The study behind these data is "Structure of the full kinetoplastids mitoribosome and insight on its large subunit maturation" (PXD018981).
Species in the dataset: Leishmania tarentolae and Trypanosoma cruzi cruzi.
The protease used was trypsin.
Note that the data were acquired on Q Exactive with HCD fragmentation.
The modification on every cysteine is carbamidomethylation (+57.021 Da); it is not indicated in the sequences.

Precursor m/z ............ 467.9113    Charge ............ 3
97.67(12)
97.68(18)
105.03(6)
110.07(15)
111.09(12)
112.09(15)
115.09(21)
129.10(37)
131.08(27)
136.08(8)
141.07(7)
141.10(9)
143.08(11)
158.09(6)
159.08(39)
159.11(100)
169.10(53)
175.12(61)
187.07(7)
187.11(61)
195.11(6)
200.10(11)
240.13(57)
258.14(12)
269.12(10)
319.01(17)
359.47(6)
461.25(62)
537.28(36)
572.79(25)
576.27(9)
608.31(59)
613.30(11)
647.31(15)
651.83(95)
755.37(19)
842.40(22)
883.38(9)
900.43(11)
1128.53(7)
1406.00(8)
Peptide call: VSAAGVNRADASQR
Confidence in the match: near certain
Not ruled out: none
PTMs: none
Elemental formula: C55H96N22O21
Calculated mass: 1400.7120 Da
Explained intensity: 77%
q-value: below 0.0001
Species: Leishmania tarentolae
Order taken from the database: G5-R8, A11-Q13
Marked peaks:
* 159.11 = a2
* 651.83 = y13 2+
* 461.25 = y4
* 175.12 = y1
* 187.11 = b2
* 608.31 = y12 2+
* 240.13 = b3-H2O
* 169.10 = b2-H2O
* 159.08 = int SA
* 537.28 = y10 2+
* 131.08 = int SA-CO
* 572.79 = y11 2+
* 115.09 = int AA-CO
* 647.31 = y6
* 112.09 = Imm-R-NH3
* 258.14 = b3
* 900.43 = y8-NH3
* 200.10 = int AAG
* 143.08 = int AA
* 576.27 = y5
* 141.07 = int SA-H2O
* 187.07 = int AD
* 158.09 = y1-NH3